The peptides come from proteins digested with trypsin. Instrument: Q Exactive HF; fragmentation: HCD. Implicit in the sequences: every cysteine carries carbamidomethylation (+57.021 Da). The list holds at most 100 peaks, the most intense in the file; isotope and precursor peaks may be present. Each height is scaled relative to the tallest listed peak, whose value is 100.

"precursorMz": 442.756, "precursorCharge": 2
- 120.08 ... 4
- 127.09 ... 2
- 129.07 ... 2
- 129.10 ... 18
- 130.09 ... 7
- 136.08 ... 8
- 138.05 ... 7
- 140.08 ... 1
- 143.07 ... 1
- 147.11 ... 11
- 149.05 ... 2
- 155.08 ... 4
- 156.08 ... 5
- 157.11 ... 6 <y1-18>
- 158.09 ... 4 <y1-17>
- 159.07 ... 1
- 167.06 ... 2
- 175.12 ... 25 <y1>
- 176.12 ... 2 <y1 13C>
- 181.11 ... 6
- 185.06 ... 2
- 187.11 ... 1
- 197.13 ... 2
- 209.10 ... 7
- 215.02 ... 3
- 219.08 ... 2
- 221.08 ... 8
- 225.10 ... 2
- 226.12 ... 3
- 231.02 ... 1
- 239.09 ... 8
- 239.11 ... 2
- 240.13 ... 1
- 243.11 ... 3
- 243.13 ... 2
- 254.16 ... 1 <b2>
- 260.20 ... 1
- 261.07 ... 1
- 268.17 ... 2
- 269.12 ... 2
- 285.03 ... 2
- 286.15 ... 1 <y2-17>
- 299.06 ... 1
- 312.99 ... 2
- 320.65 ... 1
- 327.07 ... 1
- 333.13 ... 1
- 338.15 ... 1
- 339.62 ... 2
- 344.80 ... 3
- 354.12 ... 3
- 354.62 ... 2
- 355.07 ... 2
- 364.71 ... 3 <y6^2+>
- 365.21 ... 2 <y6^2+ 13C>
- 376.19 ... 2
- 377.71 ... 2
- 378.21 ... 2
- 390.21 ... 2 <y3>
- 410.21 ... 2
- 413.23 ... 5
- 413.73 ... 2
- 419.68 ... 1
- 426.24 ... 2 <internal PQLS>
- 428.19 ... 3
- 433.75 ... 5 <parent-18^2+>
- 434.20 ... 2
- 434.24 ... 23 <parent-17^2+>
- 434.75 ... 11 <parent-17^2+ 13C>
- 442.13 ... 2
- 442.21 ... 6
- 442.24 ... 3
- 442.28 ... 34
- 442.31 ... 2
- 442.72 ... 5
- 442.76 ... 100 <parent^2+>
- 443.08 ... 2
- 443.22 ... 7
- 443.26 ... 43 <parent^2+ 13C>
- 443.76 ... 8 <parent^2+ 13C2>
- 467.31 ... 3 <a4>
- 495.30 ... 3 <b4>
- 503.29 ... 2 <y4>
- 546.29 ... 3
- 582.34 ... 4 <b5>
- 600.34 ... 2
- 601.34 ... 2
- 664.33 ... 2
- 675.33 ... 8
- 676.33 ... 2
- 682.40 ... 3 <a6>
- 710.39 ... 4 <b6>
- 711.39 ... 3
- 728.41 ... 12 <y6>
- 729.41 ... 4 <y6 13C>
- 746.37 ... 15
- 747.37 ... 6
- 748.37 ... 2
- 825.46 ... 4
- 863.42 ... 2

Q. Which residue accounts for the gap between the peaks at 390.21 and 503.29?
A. The observed gap, 113.08, agrees with the residue mass of leucine or isoleucine (L/I), 113.08.

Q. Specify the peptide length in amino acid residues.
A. Residue count: 7.

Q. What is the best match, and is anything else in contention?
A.
  RPQLSQR [near certain, 99%]
Probable co-eluting peptide: HAEELER [z=2] - 209.10 (b2), 338.15 (b3), 546.29 (y4), 675.33 (y5), 746.37 (y6)